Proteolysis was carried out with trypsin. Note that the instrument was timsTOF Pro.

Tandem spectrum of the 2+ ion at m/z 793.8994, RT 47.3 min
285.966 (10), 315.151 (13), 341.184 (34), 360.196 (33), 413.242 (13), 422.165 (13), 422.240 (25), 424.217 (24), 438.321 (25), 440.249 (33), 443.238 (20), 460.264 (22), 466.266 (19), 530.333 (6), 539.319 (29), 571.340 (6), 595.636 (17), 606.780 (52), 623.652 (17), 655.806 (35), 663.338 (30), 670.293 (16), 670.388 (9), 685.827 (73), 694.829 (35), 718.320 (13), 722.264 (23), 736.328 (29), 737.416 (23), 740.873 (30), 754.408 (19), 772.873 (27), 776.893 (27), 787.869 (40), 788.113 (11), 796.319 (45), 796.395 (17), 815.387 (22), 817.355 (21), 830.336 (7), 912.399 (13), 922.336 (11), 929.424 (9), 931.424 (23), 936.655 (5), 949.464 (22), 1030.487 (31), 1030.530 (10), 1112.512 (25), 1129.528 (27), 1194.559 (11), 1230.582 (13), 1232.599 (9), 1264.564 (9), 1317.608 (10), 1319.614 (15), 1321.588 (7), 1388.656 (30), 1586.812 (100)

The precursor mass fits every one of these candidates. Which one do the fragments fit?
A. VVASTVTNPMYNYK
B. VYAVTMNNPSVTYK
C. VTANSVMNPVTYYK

Selected: A, VVASTVTNPMYNYK. Matching b and y ions: 9 for A, 0 for B and 0 for C.

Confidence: near certain
Explained peaks:
- y3, 424.22
- y5, 718.32
- y6, 815.39
- y7, 929.42
- y9, 1129.53
- y10, 1230.58
- y11, 1317.61
- y12, 1388.66
- y12 2+, 694.83
- y7-NH3, 912.40
- y9-NH3, 1112.51
- y10-H2O 2+, 606.78
- y12-H2O 2+, 685.83
- b5-H2O, 440.25
- b6-H2O, 539.32
- b8-H2O, 754.41